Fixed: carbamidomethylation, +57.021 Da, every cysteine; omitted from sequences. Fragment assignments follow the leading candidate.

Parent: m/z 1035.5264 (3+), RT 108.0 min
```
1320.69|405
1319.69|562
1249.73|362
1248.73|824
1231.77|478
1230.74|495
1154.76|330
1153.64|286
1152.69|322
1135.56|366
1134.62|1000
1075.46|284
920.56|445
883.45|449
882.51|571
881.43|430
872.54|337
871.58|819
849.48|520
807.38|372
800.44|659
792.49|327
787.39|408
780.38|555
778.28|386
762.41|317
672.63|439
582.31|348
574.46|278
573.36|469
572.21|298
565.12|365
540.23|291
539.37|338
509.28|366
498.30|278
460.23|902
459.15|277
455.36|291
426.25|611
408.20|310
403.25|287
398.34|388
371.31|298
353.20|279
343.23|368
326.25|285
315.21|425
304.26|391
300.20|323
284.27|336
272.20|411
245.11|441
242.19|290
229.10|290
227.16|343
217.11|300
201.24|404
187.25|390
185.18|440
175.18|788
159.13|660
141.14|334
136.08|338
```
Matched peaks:
  175.18 y1
  304.26 y2
  403.25 y3
  460.23 y4
  573.36 y5
  800.44 y7
  871.58 y8
  1248.73 y11
  1319.69 y12
  159.13 b2
  459.15 b5
  849.48 b8
  1134.62 b11
  780.38 b15^2
  141.14 b2-18
  326.25 b4-18
  136.08 immonium Y
  872.54 y8 13C
  1135.56 b11 13C
  1249.73 y11 13C
  1320.69 y12 13C
Matches:
1. SAANDYRAPSTPAEQILADVYAQVLGVER, probability 99%
Mods: none
Error: -0.0 ppm
Backbone bonds with an ion: 14 of 28
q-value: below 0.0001
Source protein: Linear gramicidin synthetase subunit D (mps2, Q3L891)
Protein positions: 526-554
Neutral mass: 3103.557 Da

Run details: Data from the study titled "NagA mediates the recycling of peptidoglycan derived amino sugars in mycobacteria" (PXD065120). The origin of the sample is Mycolicibacterium smegmatis. Recorded for this sample: material: whole cells; medium: Middlebrook 7H9; time: mid-exponential phase (OD600 0.8); genotype: wild type. Proteolysis was carried out with trypsin. Data were collected on Orbitrap Fusion. Fragments were measured at unit resolution, so match them within 0.5 m/z.